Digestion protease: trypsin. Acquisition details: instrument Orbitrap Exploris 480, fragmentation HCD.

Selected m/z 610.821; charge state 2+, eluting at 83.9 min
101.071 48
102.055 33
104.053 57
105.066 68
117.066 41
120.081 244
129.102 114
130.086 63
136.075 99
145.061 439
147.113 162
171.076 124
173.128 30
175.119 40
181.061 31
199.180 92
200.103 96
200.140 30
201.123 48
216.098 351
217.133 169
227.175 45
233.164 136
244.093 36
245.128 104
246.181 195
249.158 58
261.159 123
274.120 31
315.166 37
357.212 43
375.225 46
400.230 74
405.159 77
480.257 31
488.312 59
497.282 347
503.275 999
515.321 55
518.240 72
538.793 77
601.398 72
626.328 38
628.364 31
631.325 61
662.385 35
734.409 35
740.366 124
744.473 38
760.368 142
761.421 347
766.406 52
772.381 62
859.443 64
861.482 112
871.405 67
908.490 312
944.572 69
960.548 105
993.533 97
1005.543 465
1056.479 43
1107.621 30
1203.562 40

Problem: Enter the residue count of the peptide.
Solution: 11 residues.

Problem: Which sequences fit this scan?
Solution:
- SGAPFC[Carbamidomethyl]LLEVK	very high

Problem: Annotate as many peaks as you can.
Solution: y1 = 147.113; y2 = 246.181; y3 = 375.225; y4 = 488.312; y6 = 761.421; y7 = 908.490; y8 = 1005.543; y8++ = 503.275; y9++ = 538.793; b2 = 145.061; b3 = 216.098; y1-H2O = 129.102; y1-NH3 = 130.086; y3-H2O = 357.212; a2 = 117.066; LL-CO internal = 199.180; PF-CO internal = 217.133; LL internal = 227.175; PF internal = 245.128; C[Carbamidomethyl]L internal = 274.120; PFC[Carbamidomethyl] internal = 405.159; PFC[Carbamidomethyl]L internal = 518.240; PFC[Carbamidomethyl]LL internal = 631.325; PFC[Carbamidomethyl]LLE internal = 760.368; Imm-E = 102.055; Imm-F = 120.081
Likely co-fragmented peptide: SQVSLIFGQMNEPPGAR (3+), giving y1 = 175.119; b3 = 315.166; y4 = 400.230; y5 = 497.282; y6 = 626.328; b6 = 628.364; y7 = 740.366; y8 = 871.405; y11 = 1203.562